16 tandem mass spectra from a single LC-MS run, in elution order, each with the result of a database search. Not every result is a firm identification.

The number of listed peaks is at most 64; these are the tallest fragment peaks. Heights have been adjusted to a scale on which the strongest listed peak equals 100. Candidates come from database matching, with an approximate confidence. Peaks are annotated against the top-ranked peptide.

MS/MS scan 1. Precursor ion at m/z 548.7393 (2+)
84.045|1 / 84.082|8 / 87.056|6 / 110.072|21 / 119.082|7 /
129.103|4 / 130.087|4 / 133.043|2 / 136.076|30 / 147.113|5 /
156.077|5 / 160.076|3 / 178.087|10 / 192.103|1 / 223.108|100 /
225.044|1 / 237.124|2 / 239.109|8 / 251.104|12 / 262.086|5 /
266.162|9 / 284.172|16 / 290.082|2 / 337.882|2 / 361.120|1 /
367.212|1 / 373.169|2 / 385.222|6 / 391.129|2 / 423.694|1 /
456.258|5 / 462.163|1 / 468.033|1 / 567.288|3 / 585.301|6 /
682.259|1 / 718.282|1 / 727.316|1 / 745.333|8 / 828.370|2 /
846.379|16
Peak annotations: no ion series assigned
Candidates: no reliable match

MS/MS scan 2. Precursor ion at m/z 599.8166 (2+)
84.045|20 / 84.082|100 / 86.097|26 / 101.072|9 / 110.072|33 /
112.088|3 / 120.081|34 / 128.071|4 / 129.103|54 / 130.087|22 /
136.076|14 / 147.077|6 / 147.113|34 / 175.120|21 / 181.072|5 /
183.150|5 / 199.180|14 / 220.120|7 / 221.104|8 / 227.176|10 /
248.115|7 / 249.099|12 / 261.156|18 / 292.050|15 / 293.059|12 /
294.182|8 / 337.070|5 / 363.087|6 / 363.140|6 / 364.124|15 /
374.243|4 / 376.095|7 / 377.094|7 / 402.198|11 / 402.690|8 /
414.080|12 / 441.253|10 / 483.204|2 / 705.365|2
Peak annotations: no ion series assigned
Candidates: no reliable match

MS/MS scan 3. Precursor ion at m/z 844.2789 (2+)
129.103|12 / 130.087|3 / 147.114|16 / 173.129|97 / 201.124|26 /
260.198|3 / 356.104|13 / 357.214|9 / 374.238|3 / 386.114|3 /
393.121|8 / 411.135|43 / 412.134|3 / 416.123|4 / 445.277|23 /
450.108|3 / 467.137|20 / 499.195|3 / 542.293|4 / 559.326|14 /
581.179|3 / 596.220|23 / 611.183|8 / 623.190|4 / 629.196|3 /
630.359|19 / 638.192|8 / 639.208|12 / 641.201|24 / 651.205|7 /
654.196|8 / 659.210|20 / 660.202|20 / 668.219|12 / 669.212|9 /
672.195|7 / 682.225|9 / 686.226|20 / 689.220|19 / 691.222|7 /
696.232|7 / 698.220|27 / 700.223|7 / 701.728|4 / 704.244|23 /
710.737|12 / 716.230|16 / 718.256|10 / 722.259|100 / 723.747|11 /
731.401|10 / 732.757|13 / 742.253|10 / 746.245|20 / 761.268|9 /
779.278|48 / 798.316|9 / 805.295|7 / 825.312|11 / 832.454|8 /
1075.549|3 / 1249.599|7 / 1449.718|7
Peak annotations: no ion series assigned
Candidates: not identified

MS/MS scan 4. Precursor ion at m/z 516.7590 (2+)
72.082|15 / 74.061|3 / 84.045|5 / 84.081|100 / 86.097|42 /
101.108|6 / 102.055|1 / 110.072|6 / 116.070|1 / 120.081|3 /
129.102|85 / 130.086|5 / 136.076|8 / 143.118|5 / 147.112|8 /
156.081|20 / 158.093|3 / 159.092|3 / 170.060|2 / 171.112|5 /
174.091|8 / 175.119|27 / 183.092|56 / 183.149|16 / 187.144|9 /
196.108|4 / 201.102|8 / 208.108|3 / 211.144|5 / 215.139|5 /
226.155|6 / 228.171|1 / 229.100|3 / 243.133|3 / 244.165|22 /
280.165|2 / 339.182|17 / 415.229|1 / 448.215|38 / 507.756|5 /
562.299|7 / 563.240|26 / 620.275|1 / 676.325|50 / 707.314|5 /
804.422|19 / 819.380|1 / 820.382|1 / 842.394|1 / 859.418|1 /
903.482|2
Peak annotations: no ion series assigned
Candidates: unassigned

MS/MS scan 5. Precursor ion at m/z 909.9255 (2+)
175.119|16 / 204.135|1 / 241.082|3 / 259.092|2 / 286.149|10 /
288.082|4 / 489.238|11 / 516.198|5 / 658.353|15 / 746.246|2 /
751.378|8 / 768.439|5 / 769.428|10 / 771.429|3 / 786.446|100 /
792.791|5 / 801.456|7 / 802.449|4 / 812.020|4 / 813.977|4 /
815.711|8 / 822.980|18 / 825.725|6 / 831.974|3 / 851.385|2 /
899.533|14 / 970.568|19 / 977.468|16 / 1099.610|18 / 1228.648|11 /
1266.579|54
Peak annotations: no ion series assigned
Candidates: no reliable match

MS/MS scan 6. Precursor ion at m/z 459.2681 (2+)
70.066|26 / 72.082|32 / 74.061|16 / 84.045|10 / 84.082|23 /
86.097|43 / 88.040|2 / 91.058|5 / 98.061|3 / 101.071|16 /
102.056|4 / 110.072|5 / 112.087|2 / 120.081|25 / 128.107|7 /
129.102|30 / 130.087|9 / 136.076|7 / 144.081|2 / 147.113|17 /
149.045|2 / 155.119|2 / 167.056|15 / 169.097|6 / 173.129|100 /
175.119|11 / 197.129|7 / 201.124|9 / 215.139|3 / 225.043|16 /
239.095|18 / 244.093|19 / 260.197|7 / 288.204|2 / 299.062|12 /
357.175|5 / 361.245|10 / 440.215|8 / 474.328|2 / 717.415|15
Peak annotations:
72.082 V immonium
74.061 a(1)
84.045 Q-NH3 immonium
84.082 K-NH3 immonium
86.097 L/I immonium
88.040 D immonium
101.071 Q immonium
129.102 y(1)-H2O
130.087 y(1)-NH3
147.113 y(1)
173.129 a(2)
197.129 internal LT-H2O
201.124 b(2)
215.139 internal LT
244.093 internal DQ
260.197 y(2)
357.175 internal DQL
361.245 y(3)
474.328 y(4)
717.415 y(6)
Candidates:
1. TVDQLTLK (90%)

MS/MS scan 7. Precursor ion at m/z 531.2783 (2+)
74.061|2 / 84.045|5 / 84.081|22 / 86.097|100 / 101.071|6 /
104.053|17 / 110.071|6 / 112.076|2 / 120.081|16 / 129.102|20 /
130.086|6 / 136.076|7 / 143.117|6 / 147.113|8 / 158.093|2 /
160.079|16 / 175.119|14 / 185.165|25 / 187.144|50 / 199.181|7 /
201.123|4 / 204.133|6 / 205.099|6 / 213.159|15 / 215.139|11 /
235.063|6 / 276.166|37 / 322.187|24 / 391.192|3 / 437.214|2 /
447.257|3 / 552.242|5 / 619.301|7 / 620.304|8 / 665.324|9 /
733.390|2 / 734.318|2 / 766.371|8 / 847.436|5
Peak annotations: no ion series assigned
Candidates: no confident match

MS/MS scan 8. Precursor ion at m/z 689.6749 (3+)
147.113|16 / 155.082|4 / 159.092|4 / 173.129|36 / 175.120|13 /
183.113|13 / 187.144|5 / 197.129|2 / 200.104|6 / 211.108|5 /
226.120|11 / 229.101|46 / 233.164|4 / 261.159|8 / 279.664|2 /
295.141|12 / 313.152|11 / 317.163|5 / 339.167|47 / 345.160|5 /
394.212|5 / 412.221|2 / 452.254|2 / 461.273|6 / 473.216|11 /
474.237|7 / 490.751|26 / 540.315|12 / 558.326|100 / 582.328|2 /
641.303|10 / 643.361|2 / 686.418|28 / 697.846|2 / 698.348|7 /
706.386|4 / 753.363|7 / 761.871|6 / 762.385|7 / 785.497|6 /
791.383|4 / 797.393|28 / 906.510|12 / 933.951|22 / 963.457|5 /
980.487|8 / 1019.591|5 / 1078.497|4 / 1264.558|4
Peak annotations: no ion series assigned
Candidates: unassigned

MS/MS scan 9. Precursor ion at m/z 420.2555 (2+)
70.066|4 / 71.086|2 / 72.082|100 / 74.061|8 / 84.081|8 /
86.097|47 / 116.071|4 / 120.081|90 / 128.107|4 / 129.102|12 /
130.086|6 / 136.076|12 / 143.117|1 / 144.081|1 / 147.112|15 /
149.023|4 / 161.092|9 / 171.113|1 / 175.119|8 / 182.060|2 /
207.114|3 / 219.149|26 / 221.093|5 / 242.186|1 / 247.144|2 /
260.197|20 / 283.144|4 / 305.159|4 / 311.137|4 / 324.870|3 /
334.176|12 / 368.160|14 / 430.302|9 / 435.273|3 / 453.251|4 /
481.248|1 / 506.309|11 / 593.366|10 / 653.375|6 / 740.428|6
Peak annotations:
72.082 V immonium
84.081 K-NH3 immonium
86.097 L/I immonium
120.081 F immonium
129.102 y(1)-H2O
130.086 y(1)-NH3
136.076 Y immonium
143.117 internal GI-CO
147.112 y(1)
171.113 internal GI
219.149 a(2)
221.093 internal YG
242.186 y(2)-H2O
247.144 b(2)
260.197 y(2)
283.144 internal FY-CO
311.137 internal FY
334.176 internal YGI
368.160 internal FYG
430.302 y(4)
593.366 y(5)
740.428 y(6)
Candidates:
1. VFYGILK (85%)

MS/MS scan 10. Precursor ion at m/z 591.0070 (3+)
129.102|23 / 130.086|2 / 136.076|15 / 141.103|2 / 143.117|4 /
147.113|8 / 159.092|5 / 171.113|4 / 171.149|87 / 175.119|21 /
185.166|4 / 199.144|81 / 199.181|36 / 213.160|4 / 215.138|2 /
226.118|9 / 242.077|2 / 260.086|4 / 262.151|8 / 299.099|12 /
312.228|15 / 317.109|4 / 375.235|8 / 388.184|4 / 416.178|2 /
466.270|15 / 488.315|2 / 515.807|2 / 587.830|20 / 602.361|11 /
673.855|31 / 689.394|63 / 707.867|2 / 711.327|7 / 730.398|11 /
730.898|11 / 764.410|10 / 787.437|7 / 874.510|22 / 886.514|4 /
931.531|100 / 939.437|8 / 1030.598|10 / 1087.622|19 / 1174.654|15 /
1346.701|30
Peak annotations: no ion series assigned
Candidates: none found

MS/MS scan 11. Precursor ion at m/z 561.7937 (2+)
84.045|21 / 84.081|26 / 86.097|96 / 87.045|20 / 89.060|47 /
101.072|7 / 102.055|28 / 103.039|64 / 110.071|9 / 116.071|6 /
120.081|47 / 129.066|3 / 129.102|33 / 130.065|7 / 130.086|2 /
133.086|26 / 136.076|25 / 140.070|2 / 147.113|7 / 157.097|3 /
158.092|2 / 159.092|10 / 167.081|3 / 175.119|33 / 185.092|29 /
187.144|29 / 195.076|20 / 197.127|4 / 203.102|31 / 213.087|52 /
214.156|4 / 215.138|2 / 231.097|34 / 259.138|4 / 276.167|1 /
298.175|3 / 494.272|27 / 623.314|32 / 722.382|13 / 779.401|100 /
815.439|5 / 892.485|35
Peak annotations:
84.045 E-H2O immonium
84.081 K-NH3 immonium
86.097 L/I immonium
102.055 E immonium
136.076 Y immonium
158.092 y(1)-NH3
175.119 y(1)
203.102 a(2)
213.087 b(2)-H2O
231.097 b(2)
779.401 y(6)
892.485 y(7)
Candidates:
1. TELSYPKER (30%)

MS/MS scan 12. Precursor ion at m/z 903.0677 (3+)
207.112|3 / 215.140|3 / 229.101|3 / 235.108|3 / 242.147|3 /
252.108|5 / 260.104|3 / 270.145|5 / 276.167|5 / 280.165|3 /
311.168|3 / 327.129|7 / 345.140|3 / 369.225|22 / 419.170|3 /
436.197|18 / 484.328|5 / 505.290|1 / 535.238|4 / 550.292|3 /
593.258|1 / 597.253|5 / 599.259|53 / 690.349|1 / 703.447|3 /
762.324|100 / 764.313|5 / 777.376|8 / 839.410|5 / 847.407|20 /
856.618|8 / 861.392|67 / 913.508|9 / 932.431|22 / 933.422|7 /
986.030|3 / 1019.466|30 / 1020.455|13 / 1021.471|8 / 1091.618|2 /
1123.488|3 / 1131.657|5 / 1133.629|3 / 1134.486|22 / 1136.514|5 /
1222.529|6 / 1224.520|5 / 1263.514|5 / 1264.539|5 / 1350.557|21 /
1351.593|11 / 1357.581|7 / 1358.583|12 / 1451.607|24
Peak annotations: no ion series assigned
Candidates: no reliable match

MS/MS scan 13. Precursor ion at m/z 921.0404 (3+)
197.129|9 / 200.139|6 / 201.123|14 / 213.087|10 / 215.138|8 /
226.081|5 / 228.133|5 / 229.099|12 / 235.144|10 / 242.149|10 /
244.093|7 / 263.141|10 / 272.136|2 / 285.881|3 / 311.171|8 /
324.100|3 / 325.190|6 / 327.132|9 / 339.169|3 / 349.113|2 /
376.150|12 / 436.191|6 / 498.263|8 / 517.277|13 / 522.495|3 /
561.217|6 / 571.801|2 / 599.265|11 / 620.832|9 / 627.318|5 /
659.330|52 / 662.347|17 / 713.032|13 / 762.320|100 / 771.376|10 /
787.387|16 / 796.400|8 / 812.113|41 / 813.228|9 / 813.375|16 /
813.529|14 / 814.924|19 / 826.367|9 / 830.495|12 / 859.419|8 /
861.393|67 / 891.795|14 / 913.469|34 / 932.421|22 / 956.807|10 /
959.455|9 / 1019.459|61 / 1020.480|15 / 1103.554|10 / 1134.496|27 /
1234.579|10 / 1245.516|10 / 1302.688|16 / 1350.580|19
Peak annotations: no ion series assigned
Candidates: no confident match

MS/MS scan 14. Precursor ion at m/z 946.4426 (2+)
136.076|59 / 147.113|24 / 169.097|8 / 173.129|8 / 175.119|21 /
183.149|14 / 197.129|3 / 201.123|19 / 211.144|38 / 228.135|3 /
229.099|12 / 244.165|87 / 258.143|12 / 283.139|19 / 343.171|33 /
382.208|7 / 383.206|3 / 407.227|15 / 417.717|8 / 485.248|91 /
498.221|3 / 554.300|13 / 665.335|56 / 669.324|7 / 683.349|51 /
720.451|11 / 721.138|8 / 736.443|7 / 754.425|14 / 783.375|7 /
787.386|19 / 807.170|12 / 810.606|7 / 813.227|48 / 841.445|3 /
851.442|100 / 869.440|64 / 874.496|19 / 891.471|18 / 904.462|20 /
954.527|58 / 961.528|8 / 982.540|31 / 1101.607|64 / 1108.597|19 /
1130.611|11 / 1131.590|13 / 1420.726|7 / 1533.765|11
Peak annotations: no ion series assigned
Candidates: no confident match

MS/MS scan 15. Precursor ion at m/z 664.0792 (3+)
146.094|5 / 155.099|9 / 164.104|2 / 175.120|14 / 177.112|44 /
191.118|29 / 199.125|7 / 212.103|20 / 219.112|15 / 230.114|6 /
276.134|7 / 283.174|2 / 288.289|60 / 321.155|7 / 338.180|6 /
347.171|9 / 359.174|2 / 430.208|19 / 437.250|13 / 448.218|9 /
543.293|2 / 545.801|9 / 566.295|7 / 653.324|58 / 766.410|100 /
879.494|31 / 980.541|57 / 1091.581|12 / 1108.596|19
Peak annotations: no ion series assigned
Candidates: no confident match
Several fragments fit a peptide of similar m/z: AFQTILSEVYR/2 at m/z 663.86, with y(1) 175.120, b(2) 219.112, y(2) 338.180, b(3) 347.171, y(3) 437.250, b(4) 448.218, y(4) 566.295, y(5) 653.324, y(6) 766.410, y(7) 879.494, y(8) 980.541, y(9) 1108.596

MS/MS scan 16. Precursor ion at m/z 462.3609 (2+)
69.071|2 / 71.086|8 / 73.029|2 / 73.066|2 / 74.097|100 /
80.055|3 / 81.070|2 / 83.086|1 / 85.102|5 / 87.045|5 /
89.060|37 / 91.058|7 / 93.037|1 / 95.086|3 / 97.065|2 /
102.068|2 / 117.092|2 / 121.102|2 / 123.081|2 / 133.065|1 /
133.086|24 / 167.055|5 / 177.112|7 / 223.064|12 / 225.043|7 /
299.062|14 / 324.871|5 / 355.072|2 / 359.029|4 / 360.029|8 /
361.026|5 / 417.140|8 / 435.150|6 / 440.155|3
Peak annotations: no ion series assigned
Candidates: unknown

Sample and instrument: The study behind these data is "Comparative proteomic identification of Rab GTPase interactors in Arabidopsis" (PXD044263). Sampled organism(s): Arabidopsis thaliana. Conditions of this sample: strain: Col-0; material: roots; treatment: naphthyl acetic acid; dose: 5 µM; time: 3 days after treatment (17 days growth); medium: 0.3x Murashige and Skoog, 1% sucrose, liquid; extract: anti-GFP co-immunoprecipitation of crosslinked microsomes. Digestion of the proteins employed trypsin. Acquired on Q Exactive.